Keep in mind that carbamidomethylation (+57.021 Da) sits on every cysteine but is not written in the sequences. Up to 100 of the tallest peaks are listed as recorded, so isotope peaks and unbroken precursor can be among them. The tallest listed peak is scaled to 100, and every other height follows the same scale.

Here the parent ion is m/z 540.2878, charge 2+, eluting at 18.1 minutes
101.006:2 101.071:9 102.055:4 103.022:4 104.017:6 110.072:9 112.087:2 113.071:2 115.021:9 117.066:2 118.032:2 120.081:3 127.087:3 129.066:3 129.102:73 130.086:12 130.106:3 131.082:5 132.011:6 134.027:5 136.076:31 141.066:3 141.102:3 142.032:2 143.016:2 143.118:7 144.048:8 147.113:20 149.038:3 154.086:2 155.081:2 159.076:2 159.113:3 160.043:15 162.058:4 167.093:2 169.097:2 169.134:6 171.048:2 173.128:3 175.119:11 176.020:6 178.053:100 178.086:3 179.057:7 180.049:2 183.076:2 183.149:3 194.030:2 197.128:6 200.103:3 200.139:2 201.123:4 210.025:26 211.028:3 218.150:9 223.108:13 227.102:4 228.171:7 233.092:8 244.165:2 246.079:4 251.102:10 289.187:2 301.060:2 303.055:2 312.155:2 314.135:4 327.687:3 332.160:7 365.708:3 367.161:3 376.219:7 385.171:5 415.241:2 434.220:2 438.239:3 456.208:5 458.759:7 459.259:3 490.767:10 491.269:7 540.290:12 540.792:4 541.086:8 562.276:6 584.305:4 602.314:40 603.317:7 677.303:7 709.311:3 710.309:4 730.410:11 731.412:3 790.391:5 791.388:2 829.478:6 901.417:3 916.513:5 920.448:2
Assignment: YSVKPESAAK, probability 99%
Modified residues: none
Elemental formula: C48H78N12O16
Share of listed intensity explained: 44%
Bond coverage: 8 of 9
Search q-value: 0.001
From protein: Large ribosomal subunit protein uL22 (BOX15_Mlig017908g1, A0A267DDW6)
Location: 4-13
Neutral mass: 1078.561 Da
Order not fixed by the main ion series: P5-E6
Assigned peaks: 102.06 E immonium, 129.10 y(1)-18, 130.09 y(1)-17, 130.11 y(1)-18+i, 136.08 Y immonium, 147.11 y(1), 200.14 y(2)-18, 201.12 y(2)-17, 218.15 y(2), 223.11 a(2), 233.09 b(2)-18, 251.10 b(2), 289.19 y(3), 314.14 int PES, 332.16 b(3)-18, 365.71 y(7)^2, 376.22 y(4), 385.17 int PESA, 415.24 y(8)^2, 456.21 int PESAA, 458.76 y(9)^2, 459.26 y(9)^2+i, 540.29 precursor^2, 540.79 precursor^2+i, 584.31 y(6)-18, 602.31 y(6), 603.32 y(6)+i, 730.41 y(7), 731.41 y(7)+i, 829.48 y(8), 916.51 y(9)

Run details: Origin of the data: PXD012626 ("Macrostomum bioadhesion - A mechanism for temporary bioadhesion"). Material from Macrostomum lignano was analysed. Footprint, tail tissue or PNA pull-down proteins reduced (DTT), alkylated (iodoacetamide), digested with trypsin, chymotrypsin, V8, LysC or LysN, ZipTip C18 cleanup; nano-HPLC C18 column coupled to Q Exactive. Recorded for this sample: strain: DV1; material: adhesive footprints. Enzyme: trypsin. For these measurements the instrument was Q Exactive and fragmentation was done by HCD.